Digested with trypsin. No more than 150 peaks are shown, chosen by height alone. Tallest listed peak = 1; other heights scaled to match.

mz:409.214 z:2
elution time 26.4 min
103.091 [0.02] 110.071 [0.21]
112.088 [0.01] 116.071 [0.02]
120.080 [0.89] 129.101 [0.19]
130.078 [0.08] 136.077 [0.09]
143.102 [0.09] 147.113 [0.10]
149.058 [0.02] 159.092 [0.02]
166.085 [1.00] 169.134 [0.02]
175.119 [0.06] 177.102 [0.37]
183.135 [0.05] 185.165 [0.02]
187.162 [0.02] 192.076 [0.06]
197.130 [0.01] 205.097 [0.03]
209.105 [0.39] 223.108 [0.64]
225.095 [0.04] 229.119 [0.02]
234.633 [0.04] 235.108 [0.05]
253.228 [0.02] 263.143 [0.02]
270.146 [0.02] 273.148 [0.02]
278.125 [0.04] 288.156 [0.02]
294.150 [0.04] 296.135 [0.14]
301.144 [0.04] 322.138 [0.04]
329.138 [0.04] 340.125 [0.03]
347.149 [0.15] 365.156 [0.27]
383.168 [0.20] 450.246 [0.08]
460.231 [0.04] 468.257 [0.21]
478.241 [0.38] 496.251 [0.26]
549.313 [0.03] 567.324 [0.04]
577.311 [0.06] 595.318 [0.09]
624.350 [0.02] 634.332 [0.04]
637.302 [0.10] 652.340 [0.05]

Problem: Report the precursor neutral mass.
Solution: The expression (m/z − 1.00728) × 2 evaluates to 816.413 Da.

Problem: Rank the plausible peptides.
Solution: AHSSIVGF
Confidence in the match: 0.99

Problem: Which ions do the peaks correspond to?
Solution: y(1) 166.085, y(2) 223.108, b(2) 209.105, b(3) 296.135, b(4) 383.168, b(5) 496.251, b(6) 595.318, b(7) 652.340, y(2)-H2O 205.097, b(3)-H2O 278.125, b(4)-H2O 365.156, b(5)-H2O 478.241, b(6)-H2O 577.311, b(7)-H2O 634.332, a(5) 468.257, a(6) 567.324, a(7) 624.350, int. SSI-H2O 270.146, int. SSI 288.156, Imm-H 110.071, Imm-F 120.080